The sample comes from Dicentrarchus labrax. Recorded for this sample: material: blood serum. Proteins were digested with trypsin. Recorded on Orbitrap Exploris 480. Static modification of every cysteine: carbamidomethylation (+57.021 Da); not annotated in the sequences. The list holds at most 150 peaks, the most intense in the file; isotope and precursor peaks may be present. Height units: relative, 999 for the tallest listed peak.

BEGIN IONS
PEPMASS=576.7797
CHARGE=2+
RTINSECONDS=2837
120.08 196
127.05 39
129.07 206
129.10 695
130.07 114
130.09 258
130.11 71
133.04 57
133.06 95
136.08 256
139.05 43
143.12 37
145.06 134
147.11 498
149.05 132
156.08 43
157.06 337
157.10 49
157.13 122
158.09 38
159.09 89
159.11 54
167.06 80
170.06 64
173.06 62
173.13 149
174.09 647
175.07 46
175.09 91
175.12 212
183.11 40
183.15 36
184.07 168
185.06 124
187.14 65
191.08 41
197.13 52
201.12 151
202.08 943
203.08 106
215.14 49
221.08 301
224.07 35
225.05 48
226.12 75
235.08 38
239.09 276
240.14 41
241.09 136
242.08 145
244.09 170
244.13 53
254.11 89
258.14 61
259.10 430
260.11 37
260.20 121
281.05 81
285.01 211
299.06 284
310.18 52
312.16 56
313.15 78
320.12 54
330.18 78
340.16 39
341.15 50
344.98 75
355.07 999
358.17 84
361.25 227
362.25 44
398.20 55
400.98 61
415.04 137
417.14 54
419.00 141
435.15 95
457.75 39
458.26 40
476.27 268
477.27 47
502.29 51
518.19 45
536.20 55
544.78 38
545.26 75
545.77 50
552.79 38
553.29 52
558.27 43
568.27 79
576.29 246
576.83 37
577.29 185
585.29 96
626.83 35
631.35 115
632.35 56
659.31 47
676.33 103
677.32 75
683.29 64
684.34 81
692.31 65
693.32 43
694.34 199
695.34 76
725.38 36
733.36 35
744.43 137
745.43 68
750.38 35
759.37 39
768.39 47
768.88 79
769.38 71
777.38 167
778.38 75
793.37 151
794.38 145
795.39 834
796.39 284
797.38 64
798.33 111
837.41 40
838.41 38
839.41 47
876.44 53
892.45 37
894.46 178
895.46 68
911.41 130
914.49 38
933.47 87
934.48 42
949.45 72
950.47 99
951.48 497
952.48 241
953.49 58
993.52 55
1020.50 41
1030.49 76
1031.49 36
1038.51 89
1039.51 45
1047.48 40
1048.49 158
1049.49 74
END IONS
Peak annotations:
127.05 → internal SG-H2O
129.10 → y1-H2O
130.09 → y1-NH3
130.11 → y1-H2O iso1
145.06 → internal SG
147.11 → y1
157.10 → internal GV
159.09 → immonium W
173.13 → internal VT-CO
174.09 → a2
175.09 → a2 iso1
183.11 → internal VT-H2O
184.07 → b2-H2O
185.06 → b2-NH3
187.14 → internal TL-CO
197.13 → internal TL-H2O
201.12 → internal VT
202.08 → b2
203.08 → b2 iso1
215.14 → internal TL
226.12 → internal SGV-H2O
240.14 → internal GVT-H2O
241.09 → b3-H2O
242.08 → b3-NH3
244.13 → internal SGV
258.14 → internal GVT
259.10 → b3
260.11 → b3 iso1
260.20 → y2
320.12 → internal TW(diox)
340.16 → b4-H2O
341.15 → b4-NH3
358.17 → b4
361.25 → y3
362.25 → y3 iso1
398.20 → y6 2+
417.14 → internal TW(diox)D-H2O
435.15 → internal TW(diox)D
458.26 → y4-H2O
476.27 → y4
477.27 → y4 iso1
536.20 → internal TW(diox)DT
676.33 → y5-H2O
677.32 → y5-NH3
694.34 → y5
695.34 → y5 iso1
777.38 → y6-H2O
795.39 → y6
796.39 → y6 iso1
876.44 → y7-H2O
894.46 → y7
895.46 → y7 iso1
933.47 → y8-H2O
934.48 → y8-H2O iso1
951.48 → y8
952.48 → y8 iso1
953.49 → y8 iso2
1020.50 → y9-H2O
1038.51 → y9
1039.51 → y9 iso1
Top candidate: NSGVTW(diox)DTLK (very likely, 90%)
Chemical formula: C49H77N13O19
Calculated mass: 1151.5459 Da
Precursor mass error: -0.9 ppm
Matched intensity: 52%
Bonds covered: 9 of 9
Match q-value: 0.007
Order not shown by the fragments: none